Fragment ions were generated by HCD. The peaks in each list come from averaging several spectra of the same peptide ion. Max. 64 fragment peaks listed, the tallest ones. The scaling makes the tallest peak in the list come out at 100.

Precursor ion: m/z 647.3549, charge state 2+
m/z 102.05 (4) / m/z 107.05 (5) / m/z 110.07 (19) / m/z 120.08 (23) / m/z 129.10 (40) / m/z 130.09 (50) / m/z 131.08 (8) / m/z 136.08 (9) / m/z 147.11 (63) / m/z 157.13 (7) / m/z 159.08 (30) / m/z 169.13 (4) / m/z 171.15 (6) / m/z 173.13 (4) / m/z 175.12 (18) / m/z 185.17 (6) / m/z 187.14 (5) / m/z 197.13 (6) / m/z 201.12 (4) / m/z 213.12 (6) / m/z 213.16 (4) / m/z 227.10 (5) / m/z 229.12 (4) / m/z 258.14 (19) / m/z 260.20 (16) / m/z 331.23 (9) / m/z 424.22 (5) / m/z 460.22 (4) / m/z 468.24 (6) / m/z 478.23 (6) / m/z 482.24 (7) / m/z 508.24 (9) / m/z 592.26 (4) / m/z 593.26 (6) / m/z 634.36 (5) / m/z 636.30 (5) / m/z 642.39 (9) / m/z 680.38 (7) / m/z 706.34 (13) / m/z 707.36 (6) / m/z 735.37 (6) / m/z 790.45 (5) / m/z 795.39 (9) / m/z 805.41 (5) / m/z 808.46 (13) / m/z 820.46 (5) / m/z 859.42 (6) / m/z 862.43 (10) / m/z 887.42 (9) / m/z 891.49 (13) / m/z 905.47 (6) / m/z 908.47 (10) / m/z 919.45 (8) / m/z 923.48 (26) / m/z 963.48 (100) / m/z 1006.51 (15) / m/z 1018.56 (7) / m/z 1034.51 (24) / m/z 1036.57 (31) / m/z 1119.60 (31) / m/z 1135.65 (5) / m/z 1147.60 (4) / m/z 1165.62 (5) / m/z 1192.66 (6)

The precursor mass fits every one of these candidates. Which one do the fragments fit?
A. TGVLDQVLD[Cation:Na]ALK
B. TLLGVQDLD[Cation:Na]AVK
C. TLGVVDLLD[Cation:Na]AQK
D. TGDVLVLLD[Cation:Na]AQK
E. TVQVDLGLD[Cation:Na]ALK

Option: A; peptide: TGVLDQVLD[Cation:Na]ALK. For the b and y ions, the match counts are 13 for A, 3 for B, 4 for C, 6 for D and 9 for E.

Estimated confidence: 0.99
Assigned peaks: 129.10 = y1-H2O; 130.09 = y1-NH3; 131.08 = a2; 147.11 = y1; 159.08 = b2; 185.17 = internal VL-CO; 201.12 = internal LD-CO; 213.16 = internal VL; 229.12 = internal LD; 258.14 = b3; 260.20 = y2; 331.23 = y3; 468.24 = y4; 478.23 = internal QVLD[Cation:Na]; 790.45 = y7-H2O; 808.46 = y7; 905.47 = y8-H2O; 923.48 = y8; 963.48 = b9; 1006.51 = a10; 1018.56 = y9-H2O; 1034.51 = b10; 1036.57 = y9; 1119.60 = a11; 1147.60 = b11; 1192.66 = y11